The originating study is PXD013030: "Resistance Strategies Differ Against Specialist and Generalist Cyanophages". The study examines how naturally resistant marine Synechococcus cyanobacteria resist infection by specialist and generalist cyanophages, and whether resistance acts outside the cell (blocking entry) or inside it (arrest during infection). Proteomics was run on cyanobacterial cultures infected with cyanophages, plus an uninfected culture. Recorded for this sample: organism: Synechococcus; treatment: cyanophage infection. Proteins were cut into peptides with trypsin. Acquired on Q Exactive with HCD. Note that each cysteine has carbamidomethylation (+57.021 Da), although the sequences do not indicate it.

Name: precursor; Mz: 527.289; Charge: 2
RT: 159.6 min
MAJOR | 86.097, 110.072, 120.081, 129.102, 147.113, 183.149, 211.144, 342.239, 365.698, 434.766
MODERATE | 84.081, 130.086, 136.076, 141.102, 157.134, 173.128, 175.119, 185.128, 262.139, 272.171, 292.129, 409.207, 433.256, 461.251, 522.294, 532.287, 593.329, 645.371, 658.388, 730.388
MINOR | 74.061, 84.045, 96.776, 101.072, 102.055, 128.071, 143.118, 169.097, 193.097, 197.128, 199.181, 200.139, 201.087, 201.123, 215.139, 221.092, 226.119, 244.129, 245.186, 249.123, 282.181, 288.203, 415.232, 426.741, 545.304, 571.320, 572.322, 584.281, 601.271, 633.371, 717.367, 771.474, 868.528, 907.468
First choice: [Gln->pyro-Glu]-QLVHALFDK (99%)
Modifications: cyclisation to pyroglutamate on the N-terminus
Formula: C50H76N12O13
Monoisotopic mass: 1052.5655 Da
Share of listed intensity explained: 47%
Bond coverage: 7 of 8
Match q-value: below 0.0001
Stretches of unproven order: Q1-L2
Fragment ions: a1 84.045, Imm-K-NH3 84.081, Imm-L/I 86.097, Imm-Q 101.072, Imm-H 110.072, Imm-F 120.081, y1-H2O 129.102, y1-NH3 130.086, y1 147.113, a2 197.128, y2-H2O 244.129, y2 262.139, y6 2+ 365.698, y3 409.207, y7 2+ 415.232, a4 433.256, b4 461.251, y4 522.294, b5 532.287, y5 593.329, b6 645.371, y6 730.388, b8 907.468
Probably co-isolated: LAPLLQELR/2 at m/z 526.83, with y1 175.119, b2 185.128, b3 282.181, y2 288.203, y4 545.304, y5 658.388, y6 771.474, y7 868.528